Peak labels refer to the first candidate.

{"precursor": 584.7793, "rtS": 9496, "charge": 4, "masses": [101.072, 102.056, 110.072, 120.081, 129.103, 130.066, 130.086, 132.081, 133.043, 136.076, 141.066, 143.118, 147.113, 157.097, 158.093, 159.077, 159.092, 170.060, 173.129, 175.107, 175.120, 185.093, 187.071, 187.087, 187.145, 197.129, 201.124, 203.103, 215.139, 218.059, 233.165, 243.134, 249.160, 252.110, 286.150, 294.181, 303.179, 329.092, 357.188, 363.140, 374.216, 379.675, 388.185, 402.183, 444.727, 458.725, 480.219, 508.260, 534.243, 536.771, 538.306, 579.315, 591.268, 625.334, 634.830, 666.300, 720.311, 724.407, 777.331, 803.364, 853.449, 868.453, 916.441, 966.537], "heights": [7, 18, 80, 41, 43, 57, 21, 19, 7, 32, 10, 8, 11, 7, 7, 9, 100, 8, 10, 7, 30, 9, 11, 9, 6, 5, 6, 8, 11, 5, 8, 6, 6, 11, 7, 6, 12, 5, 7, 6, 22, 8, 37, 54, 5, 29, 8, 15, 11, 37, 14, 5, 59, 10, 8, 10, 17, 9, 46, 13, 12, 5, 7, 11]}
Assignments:
  175.120 y1
  303.179 y2
  374.216 y3
  534.243 y4
  591.268 y5
  720.311 y6
  777.331 y7
  252.110 b2
  480.219 b4
  666.300 b5
  803.364 b6
  402.183 b6++
  916.441 b7
  458.725 b7++
  508.260 b8++
  536.771 b9++
  158.093 y1-NH3
  286.150 y2-NH3
  357.188 y3-NH3
  363.140 b3-H2O
  634.830 b11-H2O++
  129.103 internal-VG-CO
  157.097 internal-VG
  159.077 internal-GE-CO
  187.071 internal-GE
  187.145 internal-IT-CO
  197.129 internal-IT-H2O
  215.139 internal-IT
  218.059 internal-GC[Carbamidomethyl]
  101.072 Q immonium
  102.056 E immonium
  110.072 H immonium
  133.043 C(cam) immonium
  159.092 W immonium
Peptide: HNEVWHLVGITSWGEGC[Carbamidomethyl]AQR
Confidence: very strong
Modifications: carbamidomethylation on C17 | Elemental formula: C102H150N32O30S | Calculated monoisotopic mass: 2335.0916 Da | Mass error: -1.5 ppm | Matched intensity: 64% | Backbone bonds with an ion: 14 of 19 | Measured neutral mass: 2335.088 Da | Stretches of unproven order: H1-N2, E3-V4, I10-W13

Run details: This sample is of Homo sapiens origin. Sample details: material: peripheral blood mononuclear cells; treatment: inflammatory stimulation; extract: cytoplasmic protein fraction; method: Q Exactive, shotgun LC-MS/MS. Digestion was done with trypsin. Tandem mass spectra were obtained by HCD.